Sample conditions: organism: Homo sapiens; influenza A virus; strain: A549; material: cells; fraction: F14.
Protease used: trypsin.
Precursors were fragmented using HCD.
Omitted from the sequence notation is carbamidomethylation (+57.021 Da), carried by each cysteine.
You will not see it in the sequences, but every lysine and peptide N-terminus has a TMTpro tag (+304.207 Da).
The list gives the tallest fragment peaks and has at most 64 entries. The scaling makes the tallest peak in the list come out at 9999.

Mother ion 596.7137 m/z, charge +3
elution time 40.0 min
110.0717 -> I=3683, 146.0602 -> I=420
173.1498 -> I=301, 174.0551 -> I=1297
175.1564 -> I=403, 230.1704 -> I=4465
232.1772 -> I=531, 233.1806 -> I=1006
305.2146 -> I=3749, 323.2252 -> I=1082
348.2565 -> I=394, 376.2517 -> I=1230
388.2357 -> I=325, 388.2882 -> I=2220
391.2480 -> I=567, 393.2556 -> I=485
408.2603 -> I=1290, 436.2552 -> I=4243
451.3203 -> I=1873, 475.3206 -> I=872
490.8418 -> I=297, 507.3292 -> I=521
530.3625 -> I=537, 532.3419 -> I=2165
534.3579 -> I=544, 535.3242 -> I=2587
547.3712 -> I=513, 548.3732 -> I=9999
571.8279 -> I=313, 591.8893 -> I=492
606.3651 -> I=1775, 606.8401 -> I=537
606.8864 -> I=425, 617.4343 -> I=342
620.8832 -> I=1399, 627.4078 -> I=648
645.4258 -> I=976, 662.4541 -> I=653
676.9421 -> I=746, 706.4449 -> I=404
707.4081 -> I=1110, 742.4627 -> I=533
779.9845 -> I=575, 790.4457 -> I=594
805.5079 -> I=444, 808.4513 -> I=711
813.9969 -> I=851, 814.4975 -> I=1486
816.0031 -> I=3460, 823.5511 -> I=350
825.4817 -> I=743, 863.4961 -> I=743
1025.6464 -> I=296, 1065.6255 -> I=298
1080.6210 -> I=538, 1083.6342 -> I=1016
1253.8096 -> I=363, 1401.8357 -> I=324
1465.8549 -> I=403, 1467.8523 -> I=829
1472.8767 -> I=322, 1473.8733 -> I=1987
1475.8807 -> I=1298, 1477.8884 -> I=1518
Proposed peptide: MVATTKPK
Match confidence: 99%
PTMs: only the fixed ones
Calculated monoisotopic mass: 1787.1161 Da
Mass error: +1.8 ppm
Explained intensity: 43%
Backbone bonds with an ion: 7 of 7
Protein match: Nucleolar and coiled-body phosphoprotein 1 (NOLC1, Q14978)
Location: 441-448
Protein's organism: Homo sapiens
Measured neutral mass: 1787.119 Da
Order not shown by the fragments: none
Ions assigned: {"y2": 548.3732, "b1": 436.2552, "cleaved tag": 305.2146, "b2": 535.3242, "y1": 451.3203, "b3": 606.3651, "b6 2+": 620.8832, "a1": 408.2603, "b4": 707.4081, "y7 2+": 676.9421, "b5": 808.4513, "y6 2+": 627.4078, "b5-H2O": 790.4457, "y2-H2O": 530.3625, "a2": 507.3292, "y5 2+": 591.8893, "int(ATTK)": 706.4449, "y6": 1253.8096, "y3 2+": 490.8418}